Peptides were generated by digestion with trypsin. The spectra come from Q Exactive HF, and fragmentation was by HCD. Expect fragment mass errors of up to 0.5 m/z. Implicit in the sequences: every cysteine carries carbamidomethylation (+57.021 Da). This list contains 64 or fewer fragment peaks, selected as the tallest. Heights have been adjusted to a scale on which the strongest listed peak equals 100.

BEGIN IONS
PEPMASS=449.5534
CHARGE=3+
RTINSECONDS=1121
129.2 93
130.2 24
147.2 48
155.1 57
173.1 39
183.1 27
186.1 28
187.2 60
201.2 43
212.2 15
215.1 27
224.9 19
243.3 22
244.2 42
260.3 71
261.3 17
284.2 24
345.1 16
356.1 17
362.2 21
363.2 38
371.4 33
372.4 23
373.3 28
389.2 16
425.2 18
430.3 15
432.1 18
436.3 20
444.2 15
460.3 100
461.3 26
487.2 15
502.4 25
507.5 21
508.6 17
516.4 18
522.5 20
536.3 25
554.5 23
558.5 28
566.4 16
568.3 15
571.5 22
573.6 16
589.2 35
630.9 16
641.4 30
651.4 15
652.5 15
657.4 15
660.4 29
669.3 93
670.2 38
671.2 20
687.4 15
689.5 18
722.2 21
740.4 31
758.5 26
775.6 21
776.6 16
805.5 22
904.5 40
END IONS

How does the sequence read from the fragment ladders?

Precursor neutral mass is 1345.638 Da (m/z 449.5534, charge state 3+).

The y ions, taken from the C-terminus, build up from water plus a proton (19.018):
y1 147.2: +128.2 = K/Q
y2 260.3: +113.1 = L/I
y3 389.2: +128.9 = E
y4 460.3: +71.1 = A
y5 589.2: +128.9 = E
y6 660.4: +71.2 = A
y7 775.6: +115.2 = D
y8 904.5: +128.9 = E
Difference between MH+ and the last y ion: 442.1 = a gap (residues unknown)

b ladder, read from the N-terminal end, beginning with a proton (1.007):
b2 201.2: +200.2 = possibly A + E, or L/I + S, or T + V
b(n) 687.4: +486.2 = a gap (residues unknown)

Between the cleavages of b 201.2 and y 904.5, by the precursor mass: 242.0 = possibly E + L/I, or K/Q + N

Partial sequence: <200.2><242.0>EDAEAEL(K/Q). L = Leu or Ile.

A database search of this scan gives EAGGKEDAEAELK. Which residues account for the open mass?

The gap of 200.2 is EA, calculated 200.080.
The gap of 242.0 is GGK, calculated 242.138.
Its calculated mass is 1345.636 Da, and the precursor gives 1345.638.

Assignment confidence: 99%
Interpreted peaks: 460.3 (y4), 129.2 (y1-H2O), 260.3 (y2), 147.2 (y1), 201.2 (b2), 904.5 (y8), 173.1 (a2), 589.2 (y5), 740.4 (b8-H2O), 660.4 (y6), 183.1 (b2-H2O), 461.3 (y4 13C), 758.5 (b8 or y7-NH3), 243.3 (y2-NH3), 775.6 (y7), 389.2 (y3), 687.4 (b7)